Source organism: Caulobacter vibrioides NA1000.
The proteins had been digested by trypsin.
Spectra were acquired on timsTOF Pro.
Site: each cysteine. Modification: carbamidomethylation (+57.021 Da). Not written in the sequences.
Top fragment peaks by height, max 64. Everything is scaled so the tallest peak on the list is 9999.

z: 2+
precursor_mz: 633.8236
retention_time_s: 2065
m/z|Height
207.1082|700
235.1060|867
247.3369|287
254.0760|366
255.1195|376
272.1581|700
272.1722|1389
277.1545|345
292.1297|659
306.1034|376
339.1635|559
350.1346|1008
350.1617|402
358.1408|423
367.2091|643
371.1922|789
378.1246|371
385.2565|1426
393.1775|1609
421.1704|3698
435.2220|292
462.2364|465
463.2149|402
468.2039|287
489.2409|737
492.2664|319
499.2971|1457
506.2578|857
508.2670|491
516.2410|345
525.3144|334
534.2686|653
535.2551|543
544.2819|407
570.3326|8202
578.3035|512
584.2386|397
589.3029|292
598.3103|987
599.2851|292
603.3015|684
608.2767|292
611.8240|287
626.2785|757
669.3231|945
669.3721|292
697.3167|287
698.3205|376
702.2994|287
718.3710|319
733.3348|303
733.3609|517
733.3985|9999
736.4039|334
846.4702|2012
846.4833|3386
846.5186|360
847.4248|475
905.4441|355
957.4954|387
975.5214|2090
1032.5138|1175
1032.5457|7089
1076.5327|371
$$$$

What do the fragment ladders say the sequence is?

Precursor record: m/z 633.8236 | charge 2+ | neutral mass 1265.633 Da.

The y series goes from the C-terminus, and its starting value is water plus a proton (19.018):
y2 272.1722: +253.1544 = tentatively P + R, order unknown
y3 385.2565: +113.0843 = L/I
y4 499.2971: +114.0406 = N
y5 570.3326: +71.0355 = A
y6 733.3985: +163.0659 = Y
y7 846.4833: +113.0848 = L/I
y8 975.5214: +129.0381 = E
y9 1032.5457: +57.0243 = G
Beyond the last y ion, up to the whole peptide (MH+): 234.09 = tentatively A + Y, or F + S, or H + P, order unknown

b series, read from the N-terminus, starting from a proton (1.007):
b2 235.1060: +234.0987 = tentatively A + Y, or F + S, or H + P, order unknown
b3 292.1297: +57.0237 = G
b4 421.1704: +129.0407 = E
b6 697.3167: +276.1463 = tentatively L/I + Y, order unknown

Reading, N- to C-terminus: <234.0987>GELYANL<253.1544> (unresolved stretches are given as masses). I and L are not distinguished.

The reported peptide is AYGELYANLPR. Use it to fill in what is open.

234.0987: AY, 234.100 by calculation
253.1544: PR, 253.154 by calculation
The whole peptide comes to 1265.640 Da, against 1265.633 measured.

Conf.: confident
Interpreted peaks: 235.11 is b2, 272.17 is y2, 277.15 is y5-NH3++, 292.13 is b3, 350.13 is int(YGE), 367.21 is y6++, 385.26 is y3, 393.18 is a4, 421.17 is b4, 462.24 is int(LYAN), 463.21 is int(YGEL), 499.30 is y4, 508.27 is y9-NH3++, 516.24 is b5-H2O, 570.33 is y5, 589.30 is y10-H2O++, 598.31 is y10++, 669.32 is a6, 697.32 is b6, 733.40 is y6, 846.48 is y7, 975.52 is y8, 1032.55 is y9